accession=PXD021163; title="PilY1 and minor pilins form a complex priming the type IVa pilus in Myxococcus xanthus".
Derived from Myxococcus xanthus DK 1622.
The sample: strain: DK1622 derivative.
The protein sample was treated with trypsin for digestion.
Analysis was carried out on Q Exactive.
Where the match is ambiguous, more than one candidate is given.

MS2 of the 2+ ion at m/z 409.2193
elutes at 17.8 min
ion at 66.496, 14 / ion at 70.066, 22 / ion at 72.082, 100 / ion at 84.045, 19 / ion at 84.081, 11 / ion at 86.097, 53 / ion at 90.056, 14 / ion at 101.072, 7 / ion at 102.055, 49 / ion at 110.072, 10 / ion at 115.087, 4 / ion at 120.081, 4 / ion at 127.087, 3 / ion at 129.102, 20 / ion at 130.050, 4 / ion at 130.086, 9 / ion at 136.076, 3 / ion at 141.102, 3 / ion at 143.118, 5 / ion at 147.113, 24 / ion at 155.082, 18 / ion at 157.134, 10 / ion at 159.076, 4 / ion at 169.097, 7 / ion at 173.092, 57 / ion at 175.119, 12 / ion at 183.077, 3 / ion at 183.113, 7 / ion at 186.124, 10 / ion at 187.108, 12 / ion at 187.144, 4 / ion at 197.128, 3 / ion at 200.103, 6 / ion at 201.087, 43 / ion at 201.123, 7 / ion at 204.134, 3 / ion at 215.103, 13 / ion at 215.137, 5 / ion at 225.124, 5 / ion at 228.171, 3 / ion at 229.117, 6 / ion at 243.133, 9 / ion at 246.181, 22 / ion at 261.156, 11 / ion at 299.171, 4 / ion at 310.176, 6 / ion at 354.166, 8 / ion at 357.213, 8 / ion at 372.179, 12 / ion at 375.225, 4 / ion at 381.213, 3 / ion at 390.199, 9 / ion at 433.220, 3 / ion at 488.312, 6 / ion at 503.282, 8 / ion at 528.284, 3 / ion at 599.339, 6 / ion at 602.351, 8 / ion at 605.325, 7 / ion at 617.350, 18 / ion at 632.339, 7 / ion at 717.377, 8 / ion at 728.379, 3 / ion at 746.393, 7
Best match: AEELEVK - almost certain
Mods: none
Mass error: +1.4 ppm
Share of listed intensity explained: 65%
Bond coverage: 6 of 6
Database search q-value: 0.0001
Taxon: Myxococcus xanthus
Order not fixed by the main ion series: none
Labelled peaks: 72.08 [immonium V] | 84.05 [immonium E-H2O] | 84.08 [immonium K-NH3] | 86.10 [immonium L/I] | 102.06 [immonium E] | 129.10 [y1-H2O] | 130.09 [y1-NH3] | 147.11 [y1] | 173.09 [a2] | 183.08 [b2-H2O] | 201.09 [b2] | 201.12 [internal-EV-CO] | 215.14 [internal-EL-CO] | 225.12 [internal-EL-H2O] | 228.17 [y2-H2O] | 229.12 [internal-EV] | 243.13 [internal-EL] | 246.18 [y2] | 354.17 [internal-EEL-H2O] | 357.21 [y3-H2O] | 372.18 [internal-EEL] | 375.23 [y3] | 488.31 [y4] | 599.34 [y5-H2O] | 617.35 [y5] | 728.38 [y6-H2O] | 746.39 [y6]
Apparently also in the isolation window: VDVIEGGK, charge 2, m/z 408.73; its peaks: 204.13 [y2] | 215.10 [b2] | 261.16 [y3] | 390.20 [y4] | 503.28 [y5] | 602.35 [y6] | 717.38 [y7]